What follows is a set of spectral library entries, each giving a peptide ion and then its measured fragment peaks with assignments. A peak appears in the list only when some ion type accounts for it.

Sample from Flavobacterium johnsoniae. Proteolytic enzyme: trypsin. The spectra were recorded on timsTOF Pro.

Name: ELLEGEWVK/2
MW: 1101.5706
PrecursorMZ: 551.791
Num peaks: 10
215.136 116 a2
243.131 199 b2
338.205 137 b3-H2O
430.732 81 y7²⁺
432.264 97 y3
618.328 444 y5
729.354 45 y6-H2O
730.355 143 y6-NH3
747.365 930 y6
860.447 999 y7
Estimated probability: 0.95

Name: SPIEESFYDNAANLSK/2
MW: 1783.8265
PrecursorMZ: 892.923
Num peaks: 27
234.143 11 y2
298.174 24 b3
340.186 14 PIE internal
347.226 20 y3
427.217 93 b4
461.271 48 y4
528.262 22 a5
532.307 30 y5
538.250 17 b5-H2O
556.259 119 b5
603.344 20 y6
615.298 11 y11²⁺
625.283 25 b6-H2O
643.292 62 b6
717.389 33 y7
772.351 32 b7-H2O
790.366 31 b7
832.418 44 y8
849.403 10 y15²⁺
995.479 79 y9
1142.549 47 y10
1229.582 71 y11
1358.616 35 y12
1487.661 28 y13
1551.701 18 b14
1600.744 20 y14
1784.835 999 p
Estimated probability: 0.99